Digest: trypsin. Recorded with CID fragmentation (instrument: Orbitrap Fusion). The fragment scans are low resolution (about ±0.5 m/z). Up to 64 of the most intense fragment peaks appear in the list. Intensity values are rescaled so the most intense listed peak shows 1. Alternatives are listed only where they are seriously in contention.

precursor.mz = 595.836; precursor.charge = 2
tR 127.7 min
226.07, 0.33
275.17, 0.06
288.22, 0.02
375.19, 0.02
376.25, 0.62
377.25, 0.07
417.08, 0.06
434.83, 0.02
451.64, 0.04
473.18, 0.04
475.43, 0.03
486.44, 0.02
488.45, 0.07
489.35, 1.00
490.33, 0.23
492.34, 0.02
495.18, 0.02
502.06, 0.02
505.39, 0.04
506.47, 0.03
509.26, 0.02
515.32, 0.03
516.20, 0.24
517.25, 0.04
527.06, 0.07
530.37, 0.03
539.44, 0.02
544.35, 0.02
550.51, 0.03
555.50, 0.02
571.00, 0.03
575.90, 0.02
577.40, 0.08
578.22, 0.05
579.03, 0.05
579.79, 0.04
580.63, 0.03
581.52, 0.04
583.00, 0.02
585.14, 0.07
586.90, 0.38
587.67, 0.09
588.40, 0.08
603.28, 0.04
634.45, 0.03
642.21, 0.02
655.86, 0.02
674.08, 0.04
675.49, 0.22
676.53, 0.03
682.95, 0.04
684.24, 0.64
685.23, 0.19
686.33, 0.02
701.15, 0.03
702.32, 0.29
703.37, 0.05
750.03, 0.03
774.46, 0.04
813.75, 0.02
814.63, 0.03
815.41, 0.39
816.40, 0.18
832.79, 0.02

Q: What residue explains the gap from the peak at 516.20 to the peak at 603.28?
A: Here the gap is 87.08, a match for serine (S) with its residue mass of 87.03.

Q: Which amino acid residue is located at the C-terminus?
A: The residue is lysine (K).

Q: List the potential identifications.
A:
  [Acetyl]-MNEVSVIK[TMT6plex] [near certain]

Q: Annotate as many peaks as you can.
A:
376.25 → y1
489.35 → y2
588.40 → y3
675.49 → y4
774.46 → y5
288.22 → b2
417.08 → b3
516.20 → b4
603.28 → b5
702.32 → b6
815.41 → b7
585.14 → b5-H2O
684.24 → b6-H2O
586.90 → prec-H2O(2+)
377.25 → y1 isotope
490.33 → y2 isotope
517.25 → b4 isotope
676.53 → y4 isotope
703.37 → b6 isotope
816.40 → b7 isotope

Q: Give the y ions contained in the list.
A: y1, y2, y3, y4 and y5.